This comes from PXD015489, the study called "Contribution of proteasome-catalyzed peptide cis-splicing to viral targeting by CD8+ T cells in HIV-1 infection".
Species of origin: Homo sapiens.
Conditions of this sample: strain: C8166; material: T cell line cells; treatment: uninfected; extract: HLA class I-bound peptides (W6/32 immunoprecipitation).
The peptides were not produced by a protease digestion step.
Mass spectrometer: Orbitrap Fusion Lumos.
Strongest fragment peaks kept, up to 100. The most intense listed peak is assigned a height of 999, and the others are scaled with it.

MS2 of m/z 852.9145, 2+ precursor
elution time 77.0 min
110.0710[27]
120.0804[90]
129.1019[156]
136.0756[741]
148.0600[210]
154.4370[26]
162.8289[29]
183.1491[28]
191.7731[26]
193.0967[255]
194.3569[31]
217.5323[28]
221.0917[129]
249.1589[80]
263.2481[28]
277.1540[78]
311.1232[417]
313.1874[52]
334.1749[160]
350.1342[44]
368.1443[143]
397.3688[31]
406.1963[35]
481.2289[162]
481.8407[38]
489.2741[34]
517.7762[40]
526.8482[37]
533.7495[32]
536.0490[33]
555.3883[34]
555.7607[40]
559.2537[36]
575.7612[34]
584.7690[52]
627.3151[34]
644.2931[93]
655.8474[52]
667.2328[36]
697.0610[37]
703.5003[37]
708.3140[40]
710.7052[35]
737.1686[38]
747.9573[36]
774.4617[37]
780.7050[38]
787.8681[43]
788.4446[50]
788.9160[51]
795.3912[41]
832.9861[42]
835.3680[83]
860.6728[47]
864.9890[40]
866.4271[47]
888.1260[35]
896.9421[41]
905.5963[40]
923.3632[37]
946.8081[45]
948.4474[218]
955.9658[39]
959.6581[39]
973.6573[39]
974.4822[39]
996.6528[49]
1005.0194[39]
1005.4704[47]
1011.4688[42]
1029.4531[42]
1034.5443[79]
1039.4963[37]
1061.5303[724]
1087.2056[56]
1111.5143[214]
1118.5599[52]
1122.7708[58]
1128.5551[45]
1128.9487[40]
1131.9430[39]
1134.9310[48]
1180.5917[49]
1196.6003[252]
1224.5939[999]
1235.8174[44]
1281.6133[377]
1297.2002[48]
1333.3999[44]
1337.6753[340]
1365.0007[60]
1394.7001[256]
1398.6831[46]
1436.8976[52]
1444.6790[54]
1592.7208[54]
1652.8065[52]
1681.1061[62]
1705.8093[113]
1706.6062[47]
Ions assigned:
m/z 148.0600: y1+ +E
m/z 311.1232: y2+ +Y
m/z 368.1443: y3+ +G
m/z 481.2289: y4+ +L
m/z 644.2931: y5+ +Y
m/z 948.4474: b8+
m/z 1061.5303: b9+ +L
m/z 1224.5939: b10+ +Y
m/z 1337.6753: b11+ +L
m/z 1394.7001: b12+ +G
m/z 350.1342: y3-H2O+
m/z 183.1491: a2+
m/z 1196.6003: a10+
m/z 193.0967: int(GY-CO)
m/z 221.0917: int(GY)
m/z 249.1589: int(LY-CO)
m/z 277.1540: int(LY)
m/z 313.1874: int(PSK)
m/z 334.1749: int(YLG)
m/z 406.1963: int(ELY)
m/z 559.2537: int(PSKMD)
m/z 120.0804: imm(F)
m/z 136.0756: imm(Y)
Possible identities:
1. IPSKMDFELYLGYE (prob. 90%)
Mods: none; Elemental formula: C80H117N15O24S; Precursor error: +1.6 ppm; Intensity explained: 58%; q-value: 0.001; Protein match: Serotransferrin (TF, Q29443); Protein positions: 328-341; Organism: Bos taurus; Residues whose order the peaks leave open: I1-E8